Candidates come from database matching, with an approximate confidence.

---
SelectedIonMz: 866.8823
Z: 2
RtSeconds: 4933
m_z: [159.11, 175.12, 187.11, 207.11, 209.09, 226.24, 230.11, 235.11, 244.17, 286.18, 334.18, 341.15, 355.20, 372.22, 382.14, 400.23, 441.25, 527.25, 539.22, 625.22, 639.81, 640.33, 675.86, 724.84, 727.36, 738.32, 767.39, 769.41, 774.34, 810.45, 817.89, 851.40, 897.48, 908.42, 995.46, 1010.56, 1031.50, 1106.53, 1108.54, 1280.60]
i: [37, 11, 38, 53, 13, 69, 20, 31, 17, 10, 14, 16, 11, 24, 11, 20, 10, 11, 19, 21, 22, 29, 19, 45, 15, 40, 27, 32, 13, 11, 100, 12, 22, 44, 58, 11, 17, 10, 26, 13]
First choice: SVVS[Phospho]GDLSGLAQS[Phospho]PQK
Est. probability: 0.99
Elemental formula: C66H115N19O31P2
Monoisotopic mass: 1731.7482 Da
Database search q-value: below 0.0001
Annotation: parent-H3PO4²⁺ (817.89), y14-H3PO4²⁺ (724.84), y8 (908.42), b2 (187.11), a2 (159.11), b7-H3PO4 (640.33), y10 (1108.54), y3 (372.22), b6 (625.22), y4 (539.22), b8-H3PO4 (727.36), y7 (851.40), b6-H3PO4 (527.25), b4-H3PO4 (355.20), y10-H3PO4 (1010.56), y8-H3PO4 (810.45), y4-H3PO4 (441.25), b3 (286.18)

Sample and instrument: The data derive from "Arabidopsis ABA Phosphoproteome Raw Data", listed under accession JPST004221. Taxon: Arabidopsis thaliana. Sample conditions: strain: Col-0; genotype: wild type; material: root; treatment: abscisic acid (ABA); dose: 50 µM; time: 0 min; extract: phosphopeptide enrichment (HAMMOC). Digested with trypsin. Measured on Q Exactive (HCD).